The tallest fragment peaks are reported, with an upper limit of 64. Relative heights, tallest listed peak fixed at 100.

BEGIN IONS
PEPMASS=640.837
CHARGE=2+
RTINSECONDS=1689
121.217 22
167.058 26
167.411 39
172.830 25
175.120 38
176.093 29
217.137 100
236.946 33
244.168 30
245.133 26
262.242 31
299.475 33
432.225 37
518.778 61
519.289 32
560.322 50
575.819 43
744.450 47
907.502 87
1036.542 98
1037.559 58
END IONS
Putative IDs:
1. MLEYALKQER - 99%
Chemical formula: C56H93N15O17S
Bonds covered: 6 of 9
Measured neutral mass: 1279.659 Da
Marked peaks: 217.137 is a2; 1036.542 is y8; 907.502 is y7; 518.778 is y8²⁺; 560.322 is y4; 744.450 is y6; 175.120 is y1; 432.225 is y3; 245.133 is b2

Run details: The sample comes from Homo sapiens. Conditions of this sample: strain: RPMI8226; material: myeloma cell line immunoprecipitate; genotype: transfected with HA-EZH2 plasmid; treatment: anti-HA immunoprecipitation (bait HA-EZH2); extract: anti-HA immunoprecipitate, SDS-PAGE gel band, trypsin digest. Enzymatic digestion was performed using trypsin. The mass spectrometer used was LTQ Orbitrap, with HCD as the fragmentation method.